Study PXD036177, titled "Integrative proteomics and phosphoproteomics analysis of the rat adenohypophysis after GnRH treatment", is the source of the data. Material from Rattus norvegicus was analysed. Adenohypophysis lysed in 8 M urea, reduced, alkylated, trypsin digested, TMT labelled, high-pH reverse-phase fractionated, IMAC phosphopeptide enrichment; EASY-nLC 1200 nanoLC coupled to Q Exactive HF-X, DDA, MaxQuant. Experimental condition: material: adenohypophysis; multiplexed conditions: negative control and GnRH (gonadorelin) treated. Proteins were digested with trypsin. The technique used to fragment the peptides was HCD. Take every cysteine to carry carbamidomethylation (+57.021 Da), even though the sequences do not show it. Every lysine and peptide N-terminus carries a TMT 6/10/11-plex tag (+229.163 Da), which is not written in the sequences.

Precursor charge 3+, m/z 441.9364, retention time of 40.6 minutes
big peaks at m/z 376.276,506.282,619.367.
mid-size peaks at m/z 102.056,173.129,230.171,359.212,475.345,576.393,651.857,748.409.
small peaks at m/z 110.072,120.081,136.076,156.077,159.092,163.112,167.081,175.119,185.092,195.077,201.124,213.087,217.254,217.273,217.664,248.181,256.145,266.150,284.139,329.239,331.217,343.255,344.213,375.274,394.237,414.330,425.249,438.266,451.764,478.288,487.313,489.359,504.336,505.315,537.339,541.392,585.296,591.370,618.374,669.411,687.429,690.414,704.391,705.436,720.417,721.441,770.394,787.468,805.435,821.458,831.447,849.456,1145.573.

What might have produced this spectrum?
EFLETVK
P(correct): 0.99

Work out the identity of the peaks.
376.276 y1+, 506.282 b2+, 619.367 b3+, 475.345 y2+, 748.409 b4+, 576.393 y3+, 230.171 whole tag, 359.212 b1+, 102.056 immonium E, 173.129 TV-CO internal, 120.081 immonium F, 831.447 b5-H2O+, 478.288 a2+, 687.429 y4-H2O+, 591.370 a3+, 849.456 b5+, 720.417 a4+, 705.436 y4+, 344.213 y4-H2O++, 201.124 TV internal, 331.217 a1+, 821.458 a5+

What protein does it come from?
Core histone macro-H2A (Macroh2a2, B1WC28), residues 240 to 246; number of other genes with the same peptide: 1.